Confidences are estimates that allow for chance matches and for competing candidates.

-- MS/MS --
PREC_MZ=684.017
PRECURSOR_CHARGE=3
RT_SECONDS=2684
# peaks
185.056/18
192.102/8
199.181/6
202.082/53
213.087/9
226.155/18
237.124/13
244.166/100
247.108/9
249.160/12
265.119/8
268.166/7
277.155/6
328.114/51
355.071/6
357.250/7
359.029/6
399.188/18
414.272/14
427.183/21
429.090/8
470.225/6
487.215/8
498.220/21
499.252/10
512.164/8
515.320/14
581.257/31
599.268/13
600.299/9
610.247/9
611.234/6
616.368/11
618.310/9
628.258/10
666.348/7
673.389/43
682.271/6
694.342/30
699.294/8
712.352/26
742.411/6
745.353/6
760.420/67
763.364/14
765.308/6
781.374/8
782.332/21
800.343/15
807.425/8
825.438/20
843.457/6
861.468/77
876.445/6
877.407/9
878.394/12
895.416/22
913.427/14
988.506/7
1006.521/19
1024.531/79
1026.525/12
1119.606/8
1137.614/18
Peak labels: y2+ +PK = 244.166, y3+ +L = 357.250, y4+ +G = 414.272, y5+ +T = 515.320, y6+ +T = 616.368, y7+ +G = 673.389, y8+ +S = 760.420, y9+ +T = 861.468, y10+ +Y = 1024.531, y11+ +I = 1137.614, b2+ +SN = 202.082, b6+ = 628.258, b7+ +A = 699.294, b8+ +T = 800.343, b9+ +L = 913.427, y2-H2O+ = 226.155, y5-H2O++ = 249.160, y8-H2O+ = 742.411, y9-H2O+ = 843.457, y10-H2O+ = 1006.521, y11-H2O+ = 1119.606, b2-NH3+ = 185.056, b5-NH3+ = 512.164, b6-H2O+ = 610.247, b6-NH3+ = 611.234, b7-NH3+ = 682.271, b8-H2O+ = 782.332, b9-H2O+ = 895.416, internal PD = 213.087, internal YT-CO = 237.124, internal YT-H2O = 247.108, internal YT = 265.119, internal GLP = 268.166, internal IY = 277.155, internal PDD = 328.114, internal PDDV = 427.183, internal PDDVA = 498.220, internal PDDVAT = 599.268
Best candidate: SNPDDVATLIYTSGTTGLPK [0.99]
Elemental formula: C89H144N22O33 | Cleavages seen: 14 of 19 | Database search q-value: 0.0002 | Protein: Long-chain-fatty-acid--CoA ligase, putative (CT1156, Q8KD98) | Location: 220-239 | Measured neutral mass: 2049.029 Da | Stretches of unproven order: S1-N2, P3-V6, P19-K20

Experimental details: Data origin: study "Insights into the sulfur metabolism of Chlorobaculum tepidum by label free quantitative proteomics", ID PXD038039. The biological source of the sample is Chlorobaculum tepidum TLS. Sample conditions: material: extracellular sulfur globules; time: 40 hours post incubation. Protein cleavage by trypsin. Fragmentation = HCD.